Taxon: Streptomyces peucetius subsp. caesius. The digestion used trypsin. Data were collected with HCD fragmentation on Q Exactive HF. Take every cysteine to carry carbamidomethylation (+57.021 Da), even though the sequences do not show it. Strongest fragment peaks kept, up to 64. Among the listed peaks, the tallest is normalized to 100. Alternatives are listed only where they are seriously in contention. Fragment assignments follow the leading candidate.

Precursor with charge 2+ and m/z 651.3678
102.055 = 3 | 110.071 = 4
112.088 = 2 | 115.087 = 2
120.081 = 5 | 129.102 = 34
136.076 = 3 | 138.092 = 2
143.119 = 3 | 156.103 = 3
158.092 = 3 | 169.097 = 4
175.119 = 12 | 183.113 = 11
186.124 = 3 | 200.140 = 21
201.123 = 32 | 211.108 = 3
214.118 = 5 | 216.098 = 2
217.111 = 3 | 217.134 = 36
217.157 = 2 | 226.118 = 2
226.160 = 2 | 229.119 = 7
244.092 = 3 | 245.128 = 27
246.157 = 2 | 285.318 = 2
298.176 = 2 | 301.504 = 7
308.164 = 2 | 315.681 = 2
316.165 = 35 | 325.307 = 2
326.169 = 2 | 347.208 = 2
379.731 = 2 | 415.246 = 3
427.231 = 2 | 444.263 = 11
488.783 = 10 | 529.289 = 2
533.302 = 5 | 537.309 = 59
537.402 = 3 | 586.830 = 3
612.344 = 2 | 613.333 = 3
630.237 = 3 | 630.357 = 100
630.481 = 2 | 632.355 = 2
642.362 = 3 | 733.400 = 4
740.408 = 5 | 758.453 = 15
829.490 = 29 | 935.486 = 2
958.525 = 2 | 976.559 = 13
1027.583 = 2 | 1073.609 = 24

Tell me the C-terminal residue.
R = arginine.

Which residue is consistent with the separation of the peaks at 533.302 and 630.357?
Between the peaks lies a gap of 97.055, matching proline (P), for which the residue mass is 97.053.

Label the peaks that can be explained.
y1 (175.119); y5 (533.302); y6 (630.357); y6(2+) (315.681); y7 (758.453); y7(2+) (379.731); y8 (829.490); y8(2+) (415.246); y9 (976.559); y9(2+) (488.783); y10 (1073.609); y10(2+) (537.309); b2 (229.119); b3 (326.169); y1-17 (158.092); y6-18 (612.344); y6-17 (613.333); b2-18 (211.108); b3-18 (308.164); a1 (102.055); a2 (201.123); a3 (298.176); p-18(2+) (642.362); internal-AK (200.140); internal-PF-28 (217.134); internal-PF (245.128); internal-PFA (316.165); internal-FAK (347.208); internal-PFAK (444.263); imm R-17 (112.088); imm F (120.081)

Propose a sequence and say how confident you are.
EVPFAKPGSLTR [high, 99%]

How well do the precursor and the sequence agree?
Theory gives m/z 651.3642; the error is then +5.5 ppm.

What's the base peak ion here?
The ion y6 gives the peak at m/z 630.357; it corresponds to the last 6 residues (PGSLTR), charge 1+.

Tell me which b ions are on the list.
b2 and b3.